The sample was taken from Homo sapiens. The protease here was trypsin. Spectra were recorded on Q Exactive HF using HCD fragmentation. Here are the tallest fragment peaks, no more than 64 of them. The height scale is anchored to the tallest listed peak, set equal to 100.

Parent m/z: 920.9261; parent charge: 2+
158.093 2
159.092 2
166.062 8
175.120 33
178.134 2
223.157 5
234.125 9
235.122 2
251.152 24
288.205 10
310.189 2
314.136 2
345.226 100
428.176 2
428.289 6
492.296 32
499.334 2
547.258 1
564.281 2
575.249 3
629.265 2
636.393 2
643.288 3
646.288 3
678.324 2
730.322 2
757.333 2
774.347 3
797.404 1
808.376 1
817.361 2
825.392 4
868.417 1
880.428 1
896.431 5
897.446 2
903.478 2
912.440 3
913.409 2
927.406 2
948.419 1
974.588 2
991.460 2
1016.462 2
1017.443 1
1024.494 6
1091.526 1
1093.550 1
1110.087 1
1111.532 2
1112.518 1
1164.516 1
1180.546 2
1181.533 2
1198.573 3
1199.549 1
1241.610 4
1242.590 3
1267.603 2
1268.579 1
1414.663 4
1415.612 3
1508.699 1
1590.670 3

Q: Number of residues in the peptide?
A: A total of 16 residues.

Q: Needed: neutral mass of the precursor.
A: That works out to 1839.838 Da: (m/z − 1.00728) × 2.

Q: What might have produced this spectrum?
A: LHPTDNFAQSSC[Trioxidation]FGLR, probability 90%

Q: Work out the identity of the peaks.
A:
- 158.093: y1-NH3
- 175.120: y1
- 223.157: a2
- 235.122: internal-HP
- 251.152: b2
- 288.205: y2
- 314.136: internal-PTD
- 345.226: y3
- 492.296: y4
- 547.258: b10-H2O(2+)
- 564.281: b5
- 575.249: internal-PTDNF
- 643.288: y5
- 646.288: internal-PTDNFA
- 678.324: b6
- 730.322: y6
- 797.404: a7
- 817.361: y7
- 825.392: b7
- 896.431: b8
- 927.406: y8-H2O
- 1024.494: b9
- 1111.532: b10
- 1180.546: b11-H2O
- 1181.533: b11-NH3

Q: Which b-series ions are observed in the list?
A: b2, b5, b6, b7, b8, b9 and b10.